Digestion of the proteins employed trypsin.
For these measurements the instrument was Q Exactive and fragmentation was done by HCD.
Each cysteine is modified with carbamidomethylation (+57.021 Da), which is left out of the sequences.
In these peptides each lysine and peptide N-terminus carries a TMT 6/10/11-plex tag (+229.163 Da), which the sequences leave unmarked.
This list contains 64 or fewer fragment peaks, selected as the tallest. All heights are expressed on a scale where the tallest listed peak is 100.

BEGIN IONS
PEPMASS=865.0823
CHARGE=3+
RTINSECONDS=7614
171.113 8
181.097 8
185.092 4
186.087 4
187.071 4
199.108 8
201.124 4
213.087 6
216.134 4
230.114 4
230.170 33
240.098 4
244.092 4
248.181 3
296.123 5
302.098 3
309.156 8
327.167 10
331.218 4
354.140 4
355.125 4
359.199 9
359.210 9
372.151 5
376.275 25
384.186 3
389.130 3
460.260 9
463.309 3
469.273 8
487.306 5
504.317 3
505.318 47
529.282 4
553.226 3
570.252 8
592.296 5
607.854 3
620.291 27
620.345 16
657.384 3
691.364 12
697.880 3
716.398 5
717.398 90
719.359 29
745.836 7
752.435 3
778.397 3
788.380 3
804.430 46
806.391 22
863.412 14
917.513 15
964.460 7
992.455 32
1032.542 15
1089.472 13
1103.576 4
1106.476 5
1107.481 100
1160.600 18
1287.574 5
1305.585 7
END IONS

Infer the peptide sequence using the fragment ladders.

The precursor has m/z 865.0823 and charge 3+, which gives a neutral mass of 2592.225 Da.

The y-ion series, read from the C-terminus, with a start of 19.018 (water plus a proton):
y1 376.275: +357.257 = K(+229.16)
y2 505.318: +129.043 = E
y3 620.345: +115.027 = D
y4 717.398: +97.053 = P
y5 804.430: +87.032 = S
y6 917.513: +113.083 = L/I
y7 1032.542: +115.029 = D
y8 1103.576: +71.034 = A
y9 1160.600: +57.024 = G
How far from the last y ion to MH+? 1432.63 = residues not identified by this step

Reading from the N-terminal end, the b series starts at a proton (1.007):
b1 359.210: +358.203 = E with the terminal +229.16
b2 460.260: +101.050 = T
b3 620.291: +160.031 = C(+57.02)
b4 719.359: +99.068 = V
b5 806.391: +87.032 = S
b6 863.412: +57.021 = G
b7 992.455: +129.043 = E
b8 1107.481: +115.026 = D
b10 1305.585: +198.104 = a gap, perhaps P + T

Given the precursor mass, the b ion at 1305.585 and the y ion at 1160.600 break bonds that are 128.05 apart: Q

From these steps alone: ETCVSGED[198.104]QGADLSPDEK. Any L could be I.

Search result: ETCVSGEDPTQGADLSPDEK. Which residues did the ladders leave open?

PT accounts for the 198.104 gap (calc. 198.100).
Its calculated mass is 2592.227 Da, and the precursor gives 2592.225.

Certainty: firm, 99%
Labelled peaks:
1107.481  b8
717.398  y4
505.318  y2
804.430  y5
230.170  cleaved tag
992.455  b7
719.359  b4
620.291  b3
376.275  y1
806.391  b5
1160.600  y9
620.345  y3
917.513  y6
1032.542  y7
863.412  b6
1089.472  b8-H2O
691.364  a4
327.167  int PTQ
359.199  y4^2+
359.210  b1
460.260  b2
309.156  int PTQ-H2O
570.252  int PTQGAD
199.108  int PT
181.097  int PT-H2O
171.113  int PT-CO
964.460  a7
1305.585  b10
213.087  int DP
1287.574  b10-H2O
592.296  a3
372.151  int QGAD
487.306  y2-H2O
201.124  int LS
185.092  int SP
244.092  int GAD
230.114  int TQ
186.087  int QG
331.218  a1
1103.576  y8
187.071  int GE
778.397  a5
788.380  b5-H2O
384.186  int PTQG
302.098  int GED
389.130  int SGED